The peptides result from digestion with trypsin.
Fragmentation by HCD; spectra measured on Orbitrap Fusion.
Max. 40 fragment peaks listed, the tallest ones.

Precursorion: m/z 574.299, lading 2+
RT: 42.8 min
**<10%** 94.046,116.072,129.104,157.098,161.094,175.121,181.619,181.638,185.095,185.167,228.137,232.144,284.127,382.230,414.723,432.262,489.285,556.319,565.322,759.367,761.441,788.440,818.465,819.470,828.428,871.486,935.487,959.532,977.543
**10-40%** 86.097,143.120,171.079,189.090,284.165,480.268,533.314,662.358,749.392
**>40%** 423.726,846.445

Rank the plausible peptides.
STLPSETSLGR, probability 99%

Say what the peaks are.
86.097 = imm(L/I), 157.098 = int. PS-CO, 161.094 = a2, 171.079 = b2-H2O, 175.121 = y1, 185.095 = int. PS, 189.090 = b2, 232.144 = y2, 284.165 = b3-H2O, 414.723 = y8-H2O 2+, 423.726 = y8 2+, 432.262 = y4, 480.268 = y9 2+, 533.314 = y5, 662.358 = y6, 749.392 = y7, 828.428 = y8-H2O, 846.445 = y8, 959.532 = y9

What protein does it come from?
Protein arginine N-methyltransferase 1.5 (PMRT15, Q8GWT4), residues 203 to 213 (shared; other genes: 2).

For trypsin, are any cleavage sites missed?
Missed cleavages: none.

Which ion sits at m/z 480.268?
At m/z 480.268: y9 2+, corresponding to the last 9 residues (LPSETSLGR), charge 2+.